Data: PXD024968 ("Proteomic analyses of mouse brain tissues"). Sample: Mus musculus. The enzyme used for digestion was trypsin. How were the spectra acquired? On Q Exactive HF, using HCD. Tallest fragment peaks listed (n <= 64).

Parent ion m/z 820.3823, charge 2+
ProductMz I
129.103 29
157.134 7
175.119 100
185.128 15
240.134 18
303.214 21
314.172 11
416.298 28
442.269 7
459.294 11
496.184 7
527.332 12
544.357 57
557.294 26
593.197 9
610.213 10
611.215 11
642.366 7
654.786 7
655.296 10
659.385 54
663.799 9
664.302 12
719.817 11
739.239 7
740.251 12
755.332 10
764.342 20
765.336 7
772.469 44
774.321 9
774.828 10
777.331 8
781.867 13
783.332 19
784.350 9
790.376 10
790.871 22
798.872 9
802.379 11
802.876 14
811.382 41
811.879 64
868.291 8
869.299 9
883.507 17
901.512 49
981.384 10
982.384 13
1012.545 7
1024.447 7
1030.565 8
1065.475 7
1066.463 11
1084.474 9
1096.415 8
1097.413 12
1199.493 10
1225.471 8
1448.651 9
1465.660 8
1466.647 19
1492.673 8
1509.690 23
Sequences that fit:
1) IAEKDEEIDQLKR + an iron(III) ion in place of three protons (+52.911 Da) (site open) (probable, 90%)
Explained peaks: 157.134 a(2); 175.119 y(1); 185.128 b(2); 303.214 y(2); 314.172 b(3); 416.298 y(3); 442.269 b(4); 527.332 y(4)-NH3; 544.357 y(4); 557.294 b(5); 654.786 y(10)-H2O²⁺; 659.385 y(5); 663.799 y(10)²⁺; 664.302 y(10)²⁺ M+1; 772.469 y(6); 811.382 p-H2O²⁺; 811.879 p-H2O²⁺ M+1; 868.291 b(7); 883.507 y(7)-H2O; 901.512 y(7); 981.384 b(8)